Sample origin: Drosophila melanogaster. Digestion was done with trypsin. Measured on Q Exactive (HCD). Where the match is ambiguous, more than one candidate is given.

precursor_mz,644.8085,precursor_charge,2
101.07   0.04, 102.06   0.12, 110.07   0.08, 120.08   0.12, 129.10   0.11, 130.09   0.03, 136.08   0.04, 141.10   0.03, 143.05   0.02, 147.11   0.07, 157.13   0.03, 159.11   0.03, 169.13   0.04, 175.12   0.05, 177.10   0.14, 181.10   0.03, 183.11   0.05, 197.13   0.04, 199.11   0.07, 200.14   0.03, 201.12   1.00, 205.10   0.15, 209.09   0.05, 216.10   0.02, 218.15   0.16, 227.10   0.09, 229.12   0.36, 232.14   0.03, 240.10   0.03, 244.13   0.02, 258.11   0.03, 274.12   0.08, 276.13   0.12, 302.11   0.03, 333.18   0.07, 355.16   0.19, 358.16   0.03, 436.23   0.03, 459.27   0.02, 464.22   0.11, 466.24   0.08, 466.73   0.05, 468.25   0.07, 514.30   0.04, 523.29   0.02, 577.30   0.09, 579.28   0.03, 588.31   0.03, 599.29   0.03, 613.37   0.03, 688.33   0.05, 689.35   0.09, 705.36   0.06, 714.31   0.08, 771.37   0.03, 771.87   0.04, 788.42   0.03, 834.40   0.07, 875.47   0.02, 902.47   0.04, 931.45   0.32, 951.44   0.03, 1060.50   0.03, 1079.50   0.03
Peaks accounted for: 101.07 -> Imm-Q; 102.06 -> Imm-E; 129.10 -> y1-H2O; 130.09 -> y1-NH3; 147.11 -> y1; 199.11 -> internal EP-CO; 200.14 -> y2-H2O; 201.12 -> a2; 209.09 -> internal EP-H2O; 218.15 -> y2; 227.10 -> internal EP; 229.12 -> b2; 240.10 -> internal EQ-H2O; 258.11 -> internal EQ; 333.18 -> y3; 355.16 -> internal PEQ; 358.16 -> b3; 464.22 -> y4; 468.25 -> internal PEQL; 577.30 -> y5; 599.29 -> internal PEQLM; 688.33 -> y6-NH3; 705.36 -> y6; 714.31 -> internal PEQLMD; 834.40 -> y7; 931.45 -> y8; 1060.50 -> y9
Peptide call: DLEPEQLMDAK [99%]
Modified residues: none | Molecular formula: C54H89N13O21S | Mass error: +0.6 ppm | Explained intensity: 65% | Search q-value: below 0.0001